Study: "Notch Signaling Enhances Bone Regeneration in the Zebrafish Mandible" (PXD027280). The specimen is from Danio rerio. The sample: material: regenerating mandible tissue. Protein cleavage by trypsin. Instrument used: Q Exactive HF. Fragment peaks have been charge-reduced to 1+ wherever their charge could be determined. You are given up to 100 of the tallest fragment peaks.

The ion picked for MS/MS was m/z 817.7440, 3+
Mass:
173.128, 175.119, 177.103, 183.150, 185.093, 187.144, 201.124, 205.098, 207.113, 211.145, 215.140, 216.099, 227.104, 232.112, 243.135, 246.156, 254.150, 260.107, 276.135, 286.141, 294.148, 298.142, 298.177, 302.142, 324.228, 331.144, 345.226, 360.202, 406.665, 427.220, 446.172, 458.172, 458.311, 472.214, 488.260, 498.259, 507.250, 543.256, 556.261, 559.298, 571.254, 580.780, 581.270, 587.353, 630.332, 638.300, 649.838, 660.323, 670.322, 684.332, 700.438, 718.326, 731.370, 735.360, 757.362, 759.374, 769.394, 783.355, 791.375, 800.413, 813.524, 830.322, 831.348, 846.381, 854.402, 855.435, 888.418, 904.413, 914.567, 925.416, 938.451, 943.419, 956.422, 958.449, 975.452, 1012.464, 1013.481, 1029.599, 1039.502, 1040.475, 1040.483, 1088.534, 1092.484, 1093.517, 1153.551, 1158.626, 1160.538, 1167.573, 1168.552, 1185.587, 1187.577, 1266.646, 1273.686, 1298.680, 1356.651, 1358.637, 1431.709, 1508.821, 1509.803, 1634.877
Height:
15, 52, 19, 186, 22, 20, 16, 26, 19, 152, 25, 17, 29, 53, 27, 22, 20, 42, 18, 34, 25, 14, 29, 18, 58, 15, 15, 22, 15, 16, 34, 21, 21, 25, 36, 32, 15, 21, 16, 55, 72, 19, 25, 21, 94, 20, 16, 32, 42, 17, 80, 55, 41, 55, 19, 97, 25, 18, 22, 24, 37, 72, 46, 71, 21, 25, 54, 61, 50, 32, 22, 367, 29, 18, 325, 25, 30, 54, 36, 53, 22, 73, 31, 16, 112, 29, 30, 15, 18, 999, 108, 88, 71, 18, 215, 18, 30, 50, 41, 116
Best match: C[+57.0215]VADPETGLPLLPISEEAAQNAR
Estimated confidence: 0.99
Mods: carbamidomethylation on C1 | Formula: C104H171N29O37S | Bonds covered: 17 of 22 | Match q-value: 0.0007 | Protein match: Plectin isoform X1 (plecb, A0A8M9PDC8) | Location: 4260-4282 | Organism: Danio rerio | Neutral mass: 2450.210 Da | Residues whose order the peaks leave open: C1-V2, P5-L9
Fragment ions:
175.119  y1
246.156  y2
360.202  y3
488.260  y4
559.298  y5
630.332  y6
759.374  y7
888.418  y8
975.452  y9
1088.534  y10
1185.587  y11
1298.680  y12
649.838  y12^2
1508.821  y14
260.107  b2
331.144  b3
446.172  b4
943.419  b9
1040.475  b10
1153.551  b11
1266.646  b12
1167.573  y11-18
1168.552  y11-17
925.416  b9-18
232.112  a2
173.128  IS-28 internal
183.150  LP-28 internal
201.124  IS internal
211.145  LP internal
227.104  PE internal
286.141  VAD internal
298.177  PIS internal
324.228  LPL internal
427.220  PISE internal
498.259  PETGL internal
556.261  PISEE internal